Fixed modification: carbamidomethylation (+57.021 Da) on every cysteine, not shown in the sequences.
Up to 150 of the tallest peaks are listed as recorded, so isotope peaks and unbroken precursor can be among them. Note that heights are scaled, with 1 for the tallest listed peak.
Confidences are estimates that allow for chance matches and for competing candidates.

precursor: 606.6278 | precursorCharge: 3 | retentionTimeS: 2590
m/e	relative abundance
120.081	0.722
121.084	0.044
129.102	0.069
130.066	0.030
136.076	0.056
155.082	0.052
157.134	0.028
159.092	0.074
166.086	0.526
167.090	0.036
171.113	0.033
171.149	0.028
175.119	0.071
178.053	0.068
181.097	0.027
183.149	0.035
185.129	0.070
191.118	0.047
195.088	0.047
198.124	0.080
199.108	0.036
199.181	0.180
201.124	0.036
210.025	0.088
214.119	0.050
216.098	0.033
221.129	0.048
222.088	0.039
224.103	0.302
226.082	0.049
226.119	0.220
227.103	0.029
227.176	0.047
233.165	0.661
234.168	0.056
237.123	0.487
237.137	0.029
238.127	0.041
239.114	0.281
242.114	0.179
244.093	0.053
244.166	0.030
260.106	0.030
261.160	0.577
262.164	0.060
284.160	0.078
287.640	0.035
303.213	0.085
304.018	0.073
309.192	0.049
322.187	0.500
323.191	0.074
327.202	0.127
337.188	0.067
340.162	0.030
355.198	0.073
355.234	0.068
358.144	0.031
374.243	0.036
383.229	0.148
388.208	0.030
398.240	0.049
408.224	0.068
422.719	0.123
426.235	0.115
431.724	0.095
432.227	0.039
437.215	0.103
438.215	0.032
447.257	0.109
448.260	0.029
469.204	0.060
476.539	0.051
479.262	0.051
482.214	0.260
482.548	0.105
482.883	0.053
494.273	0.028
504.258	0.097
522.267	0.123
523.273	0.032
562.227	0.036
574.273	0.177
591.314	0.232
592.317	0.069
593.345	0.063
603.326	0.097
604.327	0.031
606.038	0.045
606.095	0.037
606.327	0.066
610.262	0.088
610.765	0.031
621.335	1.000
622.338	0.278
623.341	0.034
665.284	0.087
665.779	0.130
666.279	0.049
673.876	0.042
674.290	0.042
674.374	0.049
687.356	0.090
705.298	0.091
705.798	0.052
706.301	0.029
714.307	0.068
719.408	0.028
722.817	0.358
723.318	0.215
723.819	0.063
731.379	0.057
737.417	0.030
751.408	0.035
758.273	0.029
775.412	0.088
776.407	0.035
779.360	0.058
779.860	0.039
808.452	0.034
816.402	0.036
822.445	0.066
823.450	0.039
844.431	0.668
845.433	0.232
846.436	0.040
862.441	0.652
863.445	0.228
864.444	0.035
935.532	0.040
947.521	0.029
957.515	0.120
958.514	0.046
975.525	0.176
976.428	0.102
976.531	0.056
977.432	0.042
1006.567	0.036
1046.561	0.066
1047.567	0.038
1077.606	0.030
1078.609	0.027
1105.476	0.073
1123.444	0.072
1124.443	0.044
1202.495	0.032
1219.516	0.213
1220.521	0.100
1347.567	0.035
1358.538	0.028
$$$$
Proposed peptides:
1. FLLPQNECELHDFR - 0.99
Modified residues: only the fixed ones | Chemical formula: C81H120N22O24S | Calculated mass: 1816.8567 Da | Precursor mass error: +2.7 ppm | Explained intensity: 34% | Bond coverage: 12 of 13 | From protein: Growth/differentiation factor 9 (GDF9, O60383) | Organism: Homo sapiens | Observed mass: 1816.862 Da | Peptide ends: one end was not made by the enzyme
Peak identities:
175.119  y1
322.187  y2
437.215  y3
574.273  y4
287.640  y4 2+
687.356  y5
816.402  y6
976.428  y7
1105.476  y8
1219.516  y9
610.262  y9 2+
1347.567  y10
674.290  y10 2+
722.817  y11 2+
482.214  y11 3+
779.360  y12 2+
261.160  b2
374.243  b3
1202.495  y9-NH3
665.284  y10-H2O 2+
665.779  y10-NH3 2+
714.307  y11-NH3 2+
233.165  a2
340.162  int. PQN
469.204  int. PQNE
758.273  int. PQNECE
120.081  imm. F
121.084  imm. F isotope
234.168  a2 isotope
262.164  b2 isotope
323.191  y2 isotope
438.215  y3 isotope
482.548  y11 3+ isotope
482.883  y11 3+ 2nd isotope
610.765  y9 2+ isotope
666.279  y10-NH3 2+ isotope
723.318  y11 2+ isotope
723.819  y11 2+ 2nd isotope
779.860  y12 2+ isotope
977.432  y7 isotope
1220.521  y9 isotope

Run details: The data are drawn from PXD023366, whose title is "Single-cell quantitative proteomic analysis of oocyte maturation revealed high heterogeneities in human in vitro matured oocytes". The sample analysed here came from Homo sapiens. The sample: material: oocyte (single cell); time: metaphase II; treatment: in vitro maturation. Digest: trypsin. Fragmentation was carried out by HCD, with Q Exactive HF as the instrument.